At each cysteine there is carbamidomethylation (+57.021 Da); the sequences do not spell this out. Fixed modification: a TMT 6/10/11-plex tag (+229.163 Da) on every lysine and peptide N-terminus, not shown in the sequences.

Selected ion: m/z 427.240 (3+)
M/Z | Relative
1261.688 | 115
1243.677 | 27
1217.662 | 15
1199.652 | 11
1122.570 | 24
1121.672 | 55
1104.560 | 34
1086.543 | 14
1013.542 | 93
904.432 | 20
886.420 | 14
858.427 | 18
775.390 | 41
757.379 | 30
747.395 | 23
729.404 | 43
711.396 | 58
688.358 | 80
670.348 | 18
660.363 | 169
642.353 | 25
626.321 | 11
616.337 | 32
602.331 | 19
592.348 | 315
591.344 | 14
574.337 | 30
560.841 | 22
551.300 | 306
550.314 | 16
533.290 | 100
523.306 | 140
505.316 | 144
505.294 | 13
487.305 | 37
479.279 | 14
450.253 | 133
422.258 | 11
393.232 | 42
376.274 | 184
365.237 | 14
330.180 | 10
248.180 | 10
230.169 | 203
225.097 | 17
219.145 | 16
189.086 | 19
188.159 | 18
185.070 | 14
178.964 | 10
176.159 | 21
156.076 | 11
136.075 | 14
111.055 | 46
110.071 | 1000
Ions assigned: [(110.07, "H immonium"), (136.08, "Y immonium"), (225.10, "int. HS"), (230.17, "cleaved tag"), (365.24, "a1+"), (376.27, "y1+"), (393.23, "b1+"), (422.26, "a2+"), (450.25, "b2+"), (487.31, "y2-H2O+"), (505.32, "y2+"), (523.31, "a3+"), (533.29, "b3-H2O+"), (551.30, "b3+"), (574.34, "y3-H2O+"), (592.35, "y3+"), (660.36, "a4+"), (670.35, "b4-H2O+"), (688.36, "b4+"), (711.40, "y4-H2O+"), (729.40, "y4+"), (747.40, "a5+"), (757.38, "b5-H2O+"), (775.39, "b5+"), (886.42, "b6-H2O+"), (904.43, "b6+")]
Possible identities:
- YGTHSEK (confident, 99%)
Mods: only the fixed ones
Chemical formula: C51[13C]8H92N12[15N]2O17
Calculated mass: 1278.6974 Da
Explained intensity: 81%
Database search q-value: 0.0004
Protein match: Heparan-alpha-glucosaminide N-acetyltransferase (NEMVEDRAFT_v1g160704, A7RMU8)
Location: 343-349
Protein's organism: Nematostella vectensis

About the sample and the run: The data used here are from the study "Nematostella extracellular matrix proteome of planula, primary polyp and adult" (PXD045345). Source organism: Nematostella vectensis. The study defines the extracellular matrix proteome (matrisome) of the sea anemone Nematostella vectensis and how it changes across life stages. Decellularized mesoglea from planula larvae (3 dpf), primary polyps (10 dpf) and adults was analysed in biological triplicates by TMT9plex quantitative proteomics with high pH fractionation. The sample: material: decellularized mesoglea (extracellular matrix). Protease: trypsin. The mass spectrometer was Q Exactive.